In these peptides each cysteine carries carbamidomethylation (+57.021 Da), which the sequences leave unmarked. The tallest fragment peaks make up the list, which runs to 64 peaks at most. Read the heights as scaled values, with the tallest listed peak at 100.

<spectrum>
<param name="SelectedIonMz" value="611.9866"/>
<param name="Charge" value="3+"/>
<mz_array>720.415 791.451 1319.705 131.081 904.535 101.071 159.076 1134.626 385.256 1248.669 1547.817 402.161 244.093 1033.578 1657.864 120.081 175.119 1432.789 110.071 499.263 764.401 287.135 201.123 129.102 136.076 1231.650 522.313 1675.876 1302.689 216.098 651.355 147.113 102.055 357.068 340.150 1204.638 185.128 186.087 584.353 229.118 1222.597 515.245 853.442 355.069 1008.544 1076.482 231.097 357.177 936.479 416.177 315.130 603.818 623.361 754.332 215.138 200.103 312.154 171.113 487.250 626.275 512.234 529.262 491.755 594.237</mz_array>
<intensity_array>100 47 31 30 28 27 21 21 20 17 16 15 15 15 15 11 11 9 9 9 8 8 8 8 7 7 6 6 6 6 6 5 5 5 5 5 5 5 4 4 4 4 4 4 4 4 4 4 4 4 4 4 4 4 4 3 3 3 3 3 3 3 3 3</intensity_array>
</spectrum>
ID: SAQDIANTELAPTHPIR 0.99
Elemental formula: C78H128N24O27; Precursor error: -0.1 ppm; Backbone bonds with an ion: 14 of 16; Residues the ladder does not order: S1-A2, P15-I16
Peak labels: {"175.119": "y(1)+", "385.256": "y(3)+", "522.313": "y(4)+", "623.361": "y(5)+", "720.415": "y(6)+", "791.451": "y(7)+", "904.535": "y(8)+", "1033.578": "y(9)+", "1134.626": "y(10)+", "1248.669": "y(11)+", "1319.705": "y(12)+", "1432.789": "y(13)+", "1547.817": "y(14)+", "1675.876": "y(15)+", "159.076": "b(2)+", "287.135": "b(3)+", "402.161": "b(4)+", "515.245": "b(5)+", "1231.650": "y(11)-NH3+", "1302.689": "y(12)-NH3+", "651.355": "y(12)-H2O++", "1657.864": "y(15)-H2O+", "131.081": "a(2)+", "487.250": "a(5)+", "185.128": "int IA", "186.087": "int AN", "200.103": "int AQ", "201.123": "int DI-CO", "216.098": "int NT", "229.118": "int DI", "231.097": "int TE", "244.093": "int QD", "315.130": "int AQD", "357.177": "int QDI", "416.177": "int ANTE", "101.071": "immonium Q", "102.055": "immonium E", "110.071": "immonium H"}

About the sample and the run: The sample is from Nicotiana benthamiana. The sample: material: leaf nuclear fractions and isolated Cajal bodies; extract: fluorescence-activated sorted nuclei and particles, crosslink reversed; method: label-free, Orbitrap Exploris 480, top20 HCD; pooled peak list. Proteins were cut into peptides with trypsin. Peaks come from MaxQuant's processed lists, in which most multiply charged fragments are given as 1+.